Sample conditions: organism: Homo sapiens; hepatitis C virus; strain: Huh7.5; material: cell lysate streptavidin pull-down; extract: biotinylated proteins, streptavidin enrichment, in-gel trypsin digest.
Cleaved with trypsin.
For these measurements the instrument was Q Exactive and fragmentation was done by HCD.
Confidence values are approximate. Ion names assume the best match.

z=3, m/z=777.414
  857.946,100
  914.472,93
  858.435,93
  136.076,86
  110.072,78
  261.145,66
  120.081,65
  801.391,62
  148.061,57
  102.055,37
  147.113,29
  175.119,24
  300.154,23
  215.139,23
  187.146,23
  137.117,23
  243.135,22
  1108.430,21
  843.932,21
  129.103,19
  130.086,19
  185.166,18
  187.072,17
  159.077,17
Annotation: 148.061 y1 +E | 261.145 y2 +I | 801.391 b14 2+ | 857.946 b15 2+ +L | 914.472 b16 2+ +I | 243.135 y2-H2O | 159.077 internal-EG-CO | 187.072 internal-EG | 215.139 internal-TL | 300.154 internal-LEG | 102.055 imm(E) | 110.072 imm(H)
Interpretation: K[Label:13C(6)15N(2)]VHVTK[Label:13C(6)15N(2)]DM[Oxidation]TLEGDDLILEIE, probability 90%
Modifications: a heavy SILAC label on K1, a heavy SILAC label on K6 and oxidation on M8
Formula: C88[13C]12H168N20[15N]4O36S
Share of listed intensity explained: 58%
Cleavages seen: 5 of 19
Protein: Pyruvate carboxylase, mitochondrial (PC, P11498)
Residues: 1159-1178
Order taken from the database: K1-D14, L17-E18